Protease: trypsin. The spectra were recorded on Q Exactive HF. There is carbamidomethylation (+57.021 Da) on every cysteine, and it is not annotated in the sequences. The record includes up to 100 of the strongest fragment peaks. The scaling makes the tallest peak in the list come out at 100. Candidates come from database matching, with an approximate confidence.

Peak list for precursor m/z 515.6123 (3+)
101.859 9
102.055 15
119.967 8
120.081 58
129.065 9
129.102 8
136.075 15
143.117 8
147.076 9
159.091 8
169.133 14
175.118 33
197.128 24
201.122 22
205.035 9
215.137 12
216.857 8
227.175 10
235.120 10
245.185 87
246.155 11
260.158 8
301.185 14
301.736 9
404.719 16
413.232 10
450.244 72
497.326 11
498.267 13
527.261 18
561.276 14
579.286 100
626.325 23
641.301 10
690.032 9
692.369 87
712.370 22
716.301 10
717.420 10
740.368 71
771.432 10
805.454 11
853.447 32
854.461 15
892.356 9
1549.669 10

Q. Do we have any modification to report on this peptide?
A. No modification to report.

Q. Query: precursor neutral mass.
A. From (m/z − 1.00728) × 3 we get 1543.815 Da.

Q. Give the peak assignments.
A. {"175.118": "y1", "246.155": "y2", "450.244": "y4", "579.286": "y5", "692.369": "y6", "805.454": "y7", "197.128": "b2", "498.267": "b5", "626.325": "b6", "740.368": "b7", "853.447": "b8", "561.276": "y5-H2O", "169.133": "a2", "712.370": "a7", "227.175": "int IL", "527.261": "int PPGFQ", "641.301": "int PPGFQN", "102.055": "imm(E)", "120.081": "imm(F)"}

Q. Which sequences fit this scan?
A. {"VPPGFQNILEGFAR": "98%"}

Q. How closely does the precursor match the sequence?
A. Taking 515.6122 as the calculated m/z, the error equals +0.2 ppm.

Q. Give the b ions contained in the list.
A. b2, b5, b6, b7 and b8.